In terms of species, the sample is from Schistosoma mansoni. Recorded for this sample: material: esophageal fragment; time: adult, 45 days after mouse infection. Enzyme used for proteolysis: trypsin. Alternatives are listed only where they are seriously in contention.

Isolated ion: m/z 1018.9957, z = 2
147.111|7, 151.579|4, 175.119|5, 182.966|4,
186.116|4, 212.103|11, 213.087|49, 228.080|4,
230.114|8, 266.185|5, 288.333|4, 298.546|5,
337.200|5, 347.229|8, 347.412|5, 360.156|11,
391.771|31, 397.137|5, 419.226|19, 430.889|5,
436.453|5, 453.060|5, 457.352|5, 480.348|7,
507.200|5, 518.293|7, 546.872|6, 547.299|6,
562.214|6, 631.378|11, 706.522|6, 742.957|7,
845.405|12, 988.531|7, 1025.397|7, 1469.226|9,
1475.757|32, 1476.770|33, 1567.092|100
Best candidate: DSPDFPNYLEEVLVGNTK, 90%
PTMs: none
Molecular formula: C91H137N21O32
Calculated monoisotopic mass: 2035.9739 Da
Precursor mass error: +1.5 ppm
Explained intensity: 27%
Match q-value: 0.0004
Source protein: Proteasome-associated protein ECM29 homolog (A0A3Q0KBX2)
Species: Schistosoma mansoni
Residues the ladder does not order: D1-F5, P6-L9, E10-V12, G15-T17
Annotated peaks: 147.111 y1, 397.137 b4-H2O, 419.226 y4, 518.293 y5, 562.214 b5, 631.378 y6, 988.531 y9, 1475.757 y13, 1476.770 y13 13C